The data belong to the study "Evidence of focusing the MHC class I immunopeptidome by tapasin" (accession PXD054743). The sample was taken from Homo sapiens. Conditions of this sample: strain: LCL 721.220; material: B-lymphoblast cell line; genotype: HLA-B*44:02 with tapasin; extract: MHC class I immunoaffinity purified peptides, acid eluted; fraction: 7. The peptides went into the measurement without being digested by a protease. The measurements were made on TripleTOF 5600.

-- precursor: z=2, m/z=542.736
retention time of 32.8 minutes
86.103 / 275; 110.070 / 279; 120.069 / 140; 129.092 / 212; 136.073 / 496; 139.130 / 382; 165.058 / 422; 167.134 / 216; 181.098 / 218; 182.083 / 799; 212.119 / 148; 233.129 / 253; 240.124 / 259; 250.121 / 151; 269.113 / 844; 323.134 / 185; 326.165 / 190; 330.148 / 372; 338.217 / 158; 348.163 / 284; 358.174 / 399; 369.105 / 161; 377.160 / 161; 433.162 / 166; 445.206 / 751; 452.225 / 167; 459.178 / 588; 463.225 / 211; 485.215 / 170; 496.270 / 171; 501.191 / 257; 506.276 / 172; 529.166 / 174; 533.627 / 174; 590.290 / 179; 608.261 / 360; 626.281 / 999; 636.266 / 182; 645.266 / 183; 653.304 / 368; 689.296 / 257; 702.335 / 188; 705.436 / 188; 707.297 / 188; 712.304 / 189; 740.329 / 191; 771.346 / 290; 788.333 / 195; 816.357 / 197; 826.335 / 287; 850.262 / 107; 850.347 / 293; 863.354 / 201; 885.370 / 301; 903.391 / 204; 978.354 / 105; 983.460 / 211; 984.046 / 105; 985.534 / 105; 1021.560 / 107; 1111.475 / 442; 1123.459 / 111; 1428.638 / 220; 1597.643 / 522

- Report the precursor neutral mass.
  From (m/z − 1.00728) × 2 we get 1083.457 Da.

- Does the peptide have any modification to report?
  Nope.

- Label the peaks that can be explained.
  y1: 182.08
y2: 269.11
y5: 626.28
y6: 740.33
b4: 459.18
b6: 653.30
b7: 816.36
b8: 903.39
y5-H2O: 608.26
b6-NH3: 636.27
b8-H2O: 885.37
imm Y: 136.07

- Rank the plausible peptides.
  SEQNPPYSY (98%)

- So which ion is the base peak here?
  m/z 626.281 is assigned as y5, that is, the last 5 residues (PPYSY), charge 1+.

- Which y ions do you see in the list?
  y1, y2, y5 and y6.

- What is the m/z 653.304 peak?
  That peak, m/z 653.304, is b6: the first 6 residues (SEQNPP), charge 1+.

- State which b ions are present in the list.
  b4, b6, b7 and b8.